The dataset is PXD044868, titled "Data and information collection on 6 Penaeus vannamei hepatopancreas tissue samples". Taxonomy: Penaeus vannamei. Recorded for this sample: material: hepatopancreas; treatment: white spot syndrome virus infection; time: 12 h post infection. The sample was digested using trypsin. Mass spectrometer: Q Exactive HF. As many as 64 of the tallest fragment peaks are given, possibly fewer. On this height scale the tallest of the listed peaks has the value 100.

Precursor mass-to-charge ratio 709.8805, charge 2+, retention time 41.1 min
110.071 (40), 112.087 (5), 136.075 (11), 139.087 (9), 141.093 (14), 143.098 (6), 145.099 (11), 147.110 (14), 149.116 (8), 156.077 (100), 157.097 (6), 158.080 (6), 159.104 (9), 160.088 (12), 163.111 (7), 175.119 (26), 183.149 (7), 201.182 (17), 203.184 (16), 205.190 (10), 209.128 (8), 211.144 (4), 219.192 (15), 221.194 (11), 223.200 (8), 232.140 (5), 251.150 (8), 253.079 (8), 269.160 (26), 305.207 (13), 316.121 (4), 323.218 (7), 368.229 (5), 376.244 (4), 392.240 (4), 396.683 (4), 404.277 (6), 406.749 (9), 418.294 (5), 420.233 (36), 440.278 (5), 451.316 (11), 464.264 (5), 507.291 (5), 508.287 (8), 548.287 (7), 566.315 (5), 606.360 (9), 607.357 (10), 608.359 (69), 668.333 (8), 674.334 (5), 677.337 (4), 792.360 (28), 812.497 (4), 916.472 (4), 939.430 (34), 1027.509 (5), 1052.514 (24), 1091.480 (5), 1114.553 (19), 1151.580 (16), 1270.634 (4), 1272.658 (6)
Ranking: {"[+304.2054]-SFFTEVTQR": "strong"}
Modified residues: an iTRAQ 8-plex tag on the N-terminus; Molecular formula: C57[13C]7H99N16[15N]O19; Mass error: -3.1 ppm; Share of listed intensity explained: 5%; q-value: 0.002; Species: Penaeus vannamei; Precursor neutral mass: 1417.746 Da; Stretches of unproven order: F2-E5, V6-Q8
Peak annotations: immonium R-NH3 at 112.087, y1+ at 175.119, b1+ at 392.240, b5+ at 916.472, y8+ at 1027.509